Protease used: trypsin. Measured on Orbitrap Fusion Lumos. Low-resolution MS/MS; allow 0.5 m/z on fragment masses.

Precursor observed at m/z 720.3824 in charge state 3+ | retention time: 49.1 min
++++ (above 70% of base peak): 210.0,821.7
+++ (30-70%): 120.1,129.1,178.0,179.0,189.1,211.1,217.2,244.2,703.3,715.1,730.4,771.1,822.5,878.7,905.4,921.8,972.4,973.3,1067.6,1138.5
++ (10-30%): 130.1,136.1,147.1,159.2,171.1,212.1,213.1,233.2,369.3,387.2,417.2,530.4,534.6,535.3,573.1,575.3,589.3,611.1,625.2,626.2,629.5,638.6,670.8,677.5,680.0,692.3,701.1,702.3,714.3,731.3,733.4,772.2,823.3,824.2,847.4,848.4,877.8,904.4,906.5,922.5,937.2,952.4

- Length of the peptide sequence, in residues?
  19 residues.

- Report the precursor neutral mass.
  The neutral mass is 2158.125 Da, from (m/z − 1.00728) × 3.

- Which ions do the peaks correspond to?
  147.1 is y1 +K | 589.3 is y5 | 1067.6 is y9 | 534.6 is y9^2+ | 670.8 is y11^2+ +WS | 771.1 is y13^2+ +LS | 821.7 is y14^2+ +T | 877.8 is y15^2+ +I | 921.8 is y16^2+ +S | 972.4 is y17^2+ +T | 217.2 is b2 +SE | 129.1 is y1-18 | 387.2 is b4-18 | 189.1 is a2 | 159.2 is W immonium

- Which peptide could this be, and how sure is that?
  1) SETSITLSWSPPRQESIIK: 99%

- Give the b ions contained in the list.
  b2.

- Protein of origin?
  Receptor-type tyrosine-protein phosphatase S (PTPRS, Q13332), residues 537 to 555.